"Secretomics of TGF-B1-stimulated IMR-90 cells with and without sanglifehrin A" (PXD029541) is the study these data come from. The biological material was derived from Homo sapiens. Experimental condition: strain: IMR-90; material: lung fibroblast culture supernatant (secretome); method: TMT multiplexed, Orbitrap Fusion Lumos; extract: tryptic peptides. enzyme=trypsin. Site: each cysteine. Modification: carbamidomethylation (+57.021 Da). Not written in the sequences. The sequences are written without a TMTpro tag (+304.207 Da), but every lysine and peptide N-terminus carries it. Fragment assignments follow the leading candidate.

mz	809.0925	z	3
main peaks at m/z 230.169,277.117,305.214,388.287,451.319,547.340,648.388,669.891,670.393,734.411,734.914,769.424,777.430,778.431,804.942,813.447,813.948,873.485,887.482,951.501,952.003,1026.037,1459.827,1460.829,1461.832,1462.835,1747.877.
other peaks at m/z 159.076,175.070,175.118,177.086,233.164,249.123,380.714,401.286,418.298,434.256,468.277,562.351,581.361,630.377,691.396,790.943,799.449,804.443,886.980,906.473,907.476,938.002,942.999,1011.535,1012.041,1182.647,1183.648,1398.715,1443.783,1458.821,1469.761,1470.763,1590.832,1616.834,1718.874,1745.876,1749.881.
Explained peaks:
177.086 y2 +SA
434.256 b1 +E
547.340 b2 +L
648.388 b3 +T
777.430 b4 +E
906.473 b5 +E
669.891 b6 2+ +K
734.411 b7 2+ +E
813.447 b9 2+ +SA
886.980 b10 2+ +F
951.501 b11 2+ +E
159.076 y2-H2O
630.377 b3-H2O
804.443 b9-H2O 2+
691.396 int. EEK
305.214 intact tag
670.393 b6 2+ isotope
734.914 b7 2+ isotope
813.948 b9 2+ isotope
907.476 b5 isotope
Suggested sequence: ELTEEKESAFEFLSSA
Conf.: almost certain, 99%
Molecular formula: C96[13C]14H171N19[15N]4O37
Theoretical neutral mass: 2424.2557 Da
Error: -0.0 ppm
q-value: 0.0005
Source protein: Malate dehydrogenase, cytoplasmic (MDH1, P40925)
Protein's organism: Homo sapiens
Neutral mass: 2424.256 Da
Residues whose order the peaks leave open: S8-A9, F12-S14, S15-A16